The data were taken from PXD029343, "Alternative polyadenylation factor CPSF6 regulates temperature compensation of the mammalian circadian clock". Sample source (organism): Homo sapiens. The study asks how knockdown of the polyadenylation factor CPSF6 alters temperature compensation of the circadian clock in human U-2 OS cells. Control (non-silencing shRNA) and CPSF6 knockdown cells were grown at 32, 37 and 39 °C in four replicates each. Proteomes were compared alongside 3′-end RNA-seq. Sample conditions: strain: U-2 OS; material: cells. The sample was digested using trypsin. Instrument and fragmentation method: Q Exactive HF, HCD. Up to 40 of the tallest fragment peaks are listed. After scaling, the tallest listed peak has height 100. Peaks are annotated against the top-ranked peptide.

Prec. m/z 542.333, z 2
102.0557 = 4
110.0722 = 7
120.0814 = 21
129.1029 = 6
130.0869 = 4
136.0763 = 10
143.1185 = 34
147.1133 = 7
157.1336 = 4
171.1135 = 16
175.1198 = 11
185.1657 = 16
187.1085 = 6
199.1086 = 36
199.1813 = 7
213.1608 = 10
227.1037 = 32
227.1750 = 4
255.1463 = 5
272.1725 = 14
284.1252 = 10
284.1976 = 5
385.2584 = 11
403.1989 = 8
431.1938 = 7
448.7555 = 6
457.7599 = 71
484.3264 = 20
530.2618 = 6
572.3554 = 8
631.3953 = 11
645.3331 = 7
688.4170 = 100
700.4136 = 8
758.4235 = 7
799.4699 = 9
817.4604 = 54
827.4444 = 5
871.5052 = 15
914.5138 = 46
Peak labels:
175.1198 y1
645.3331 y5
758.4235 y6
871.5052 y7
213.1608 b2
185.1657 a2
102.0557 immonium E
Possible sequences:
#1 VILLENLNR (confidence 90%)
PTMs: none; Intensity explained: 11%; Cleavages seen: 4 of 8; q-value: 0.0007; From protein: Cullin-9 (CUL9, Q8IWT3); Organism: Homo sapiens; Observed mass: 1082.651 Da; Residues the ladder does not order: V1-I2, E5-N8
Apparently also in the isolation window: AVPEGFVIPR (2+), giving b2 171.1135, y2 272.1725, y3 385.2584, y4 484.3264, y5 631.3953, y6 688.4170, y7 817.4604, y8 914.5138